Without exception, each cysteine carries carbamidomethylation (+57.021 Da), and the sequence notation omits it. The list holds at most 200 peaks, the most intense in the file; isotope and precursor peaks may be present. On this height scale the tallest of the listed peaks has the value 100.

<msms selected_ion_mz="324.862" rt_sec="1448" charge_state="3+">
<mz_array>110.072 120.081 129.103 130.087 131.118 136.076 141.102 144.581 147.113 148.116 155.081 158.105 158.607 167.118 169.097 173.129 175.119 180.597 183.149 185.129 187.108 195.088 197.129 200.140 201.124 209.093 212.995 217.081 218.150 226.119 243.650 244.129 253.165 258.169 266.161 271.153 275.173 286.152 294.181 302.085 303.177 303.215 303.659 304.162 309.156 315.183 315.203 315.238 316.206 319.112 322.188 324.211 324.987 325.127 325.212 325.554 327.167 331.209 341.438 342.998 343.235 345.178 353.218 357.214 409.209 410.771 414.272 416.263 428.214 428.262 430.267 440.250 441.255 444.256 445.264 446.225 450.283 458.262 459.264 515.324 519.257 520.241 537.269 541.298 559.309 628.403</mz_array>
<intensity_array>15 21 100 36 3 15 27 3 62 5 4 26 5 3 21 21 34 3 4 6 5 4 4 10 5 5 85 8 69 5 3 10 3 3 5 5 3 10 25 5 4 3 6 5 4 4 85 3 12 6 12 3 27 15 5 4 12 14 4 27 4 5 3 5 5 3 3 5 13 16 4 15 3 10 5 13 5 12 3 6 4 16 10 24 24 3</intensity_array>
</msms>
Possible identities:
  TDKITVPAK: firm, 99%
Modified residues: none
Molecular formula: C43H77N11O14
Theoretical neutral mass: 971.5651 Da
Bonds covered: 7 of 8
Source protein: Zinc finger protein 318 (ZNF318, Q5VUA4)
Species: Homo sapiens
Neutral mass: 971.564 Da
Fragment annotation:
129.103,y1-H2O+
130.087,y1-NH3+
147.113,y1+
148.116,y1+ iso1
158.105,y3++
158.607,y3++ iso1
200.140,y2-H2O+
201.124,y2-NH3+
217.081,b2+
218.150,y2+
271.153,b5-H2O++
315.203,y3+
316.206,y3+ iso1
327.167,b3-H2O+
343.235,internal KIT
345.178,b3+
357.214,internal DKI
414.272,y4+
430.267,a4+
440.250,b4-H2O+
441.255,b4-H2O+ iso1
458.262,b4+
459.264,b4+ iso1
515.324,y5+
541.298,b5-H2O+
559.309,b5+
628.403,y6+

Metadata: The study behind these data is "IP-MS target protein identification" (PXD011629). Monoclonal antibodies were used to immunoprecipitate their target proteins from cell culture extracts, maize or zebrafish tissue lysates. The specific bands, identified by comparison with a negative antibody control on SDS-PAGE and Western blot, were excised and analysed by LC-MS/MS to identify the antigen. The sample: material: SDS-PAGE gel band of immunoprecipitate; treatment: immunoprecipitation with monoclonal antibody; extract: antibody pull-down, in-gel digest. Protease: trypsin. Which fragmentation method? HCD.